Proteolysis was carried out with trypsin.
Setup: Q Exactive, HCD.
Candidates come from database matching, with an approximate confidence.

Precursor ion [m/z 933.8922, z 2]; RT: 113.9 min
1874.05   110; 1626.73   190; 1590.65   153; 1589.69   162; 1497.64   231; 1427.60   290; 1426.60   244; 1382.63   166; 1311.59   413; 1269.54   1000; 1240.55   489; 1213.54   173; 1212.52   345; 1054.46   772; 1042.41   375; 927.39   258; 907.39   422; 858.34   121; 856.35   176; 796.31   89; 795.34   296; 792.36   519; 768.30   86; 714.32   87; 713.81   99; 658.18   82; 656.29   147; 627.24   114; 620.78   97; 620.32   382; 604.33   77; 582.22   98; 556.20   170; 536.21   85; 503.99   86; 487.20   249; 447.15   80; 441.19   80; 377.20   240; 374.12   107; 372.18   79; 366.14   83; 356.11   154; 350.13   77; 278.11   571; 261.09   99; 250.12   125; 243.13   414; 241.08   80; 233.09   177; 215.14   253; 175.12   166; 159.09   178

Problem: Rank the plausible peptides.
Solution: YNYDAWFN[Deamidated]GDKDMAR, 99%

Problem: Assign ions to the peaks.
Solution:
159.09: imm(W)
175.12: y1
250.12: a2
261.09: b2-NH3
278.11: b2
350.13: int. YDA
377.20: y3
536.21: int. YDAW
556.20: b4
620.32: y5
620.78: y10(2+)
627.24: b5
656.29: y11(2+)
713.81: y12(2+)
792.36: y7
795.34: y13(2+)
907.39: y8
1054.46: y9
1240.55: y10
1311.59: y11
1426.60: y12
1427.60: y12+i
1589.69: y13

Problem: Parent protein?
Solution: Flavocytochrome C sulfide dehydrogenase (dhsU, O66598), residues 148 to 162.

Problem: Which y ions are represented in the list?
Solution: y1, y3, y5, y7, y8, y9, y10, y11, y12 and y13.

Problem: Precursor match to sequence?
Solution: The calculated value is m/z 933.8912, and the resulting error is +1.0 ppm.